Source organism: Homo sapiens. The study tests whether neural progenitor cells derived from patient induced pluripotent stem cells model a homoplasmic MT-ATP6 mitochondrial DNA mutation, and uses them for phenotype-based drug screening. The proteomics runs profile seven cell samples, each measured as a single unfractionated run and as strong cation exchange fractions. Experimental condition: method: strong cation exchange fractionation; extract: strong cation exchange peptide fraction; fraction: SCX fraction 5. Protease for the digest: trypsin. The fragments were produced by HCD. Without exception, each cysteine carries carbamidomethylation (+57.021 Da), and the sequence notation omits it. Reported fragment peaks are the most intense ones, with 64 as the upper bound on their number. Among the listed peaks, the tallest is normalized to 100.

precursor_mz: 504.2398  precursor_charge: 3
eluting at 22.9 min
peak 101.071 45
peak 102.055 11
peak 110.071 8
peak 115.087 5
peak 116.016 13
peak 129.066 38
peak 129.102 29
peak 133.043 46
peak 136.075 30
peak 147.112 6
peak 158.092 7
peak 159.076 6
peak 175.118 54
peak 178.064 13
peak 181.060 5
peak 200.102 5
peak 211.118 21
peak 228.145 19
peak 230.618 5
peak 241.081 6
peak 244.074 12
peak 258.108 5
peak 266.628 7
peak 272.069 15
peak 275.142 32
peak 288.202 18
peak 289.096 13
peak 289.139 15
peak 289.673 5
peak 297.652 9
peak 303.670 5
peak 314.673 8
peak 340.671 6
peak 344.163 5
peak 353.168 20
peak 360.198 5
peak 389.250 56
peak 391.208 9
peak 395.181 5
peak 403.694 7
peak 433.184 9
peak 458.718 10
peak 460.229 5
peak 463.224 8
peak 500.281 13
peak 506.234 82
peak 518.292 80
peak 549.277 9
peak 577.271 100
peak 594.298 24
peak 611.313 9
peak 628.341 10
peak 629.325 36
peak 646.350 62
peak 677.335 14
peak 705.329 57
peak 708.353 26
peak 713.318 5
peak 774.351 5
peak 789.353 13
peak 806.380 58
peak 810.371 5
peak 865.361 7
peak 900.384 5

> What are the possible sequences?
ARYN[Deamidated]AQCQETIR
Certainty: 99%
Could also be: n/a

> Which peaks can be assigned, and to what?
175.118 [y1], 288.202 [y2], 389.250 [y3], 518.292 [y4], 646.350 [y5], 806.380 [y6], 403.694 [y6^2], 228.145 [b2], 391.208 [b3], 506.234 [b4], 577.271 [b5], 289.139 [b5^2], 705.329 [b6], 353.168 [b6^2], 865.361 [b7], 433.184 [b7^2], 158.092 [y1-NH3], 500.281 [y4-H2O], 628.341 [y5-H2O], 629.325 [y5-NH3], 314.673 [y5-H2O^2], 789.353 [y6-NH3], 395.181 [y6-NH3^2], 458.718 [y7-H2O^2], 211.118 [b2-NH3], 344.163 [b6-H2O^2], 549.277 [a5], 677.335 [a6], 200.102 [AQ internal], 258.108 [QE internal], 289.096 [QC internal], 101.071 [immonium Q], 102.055 [immonium E], 133.043 [immonium C(cam)], 136.075 [immonium Y]

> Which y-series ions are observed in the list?
y1, y2, y3, y4, y5 and y6.

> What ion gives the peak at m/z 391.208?
What appears at m/z 391.208 is b3, namely the first 3 residues (ARY), charge 1+.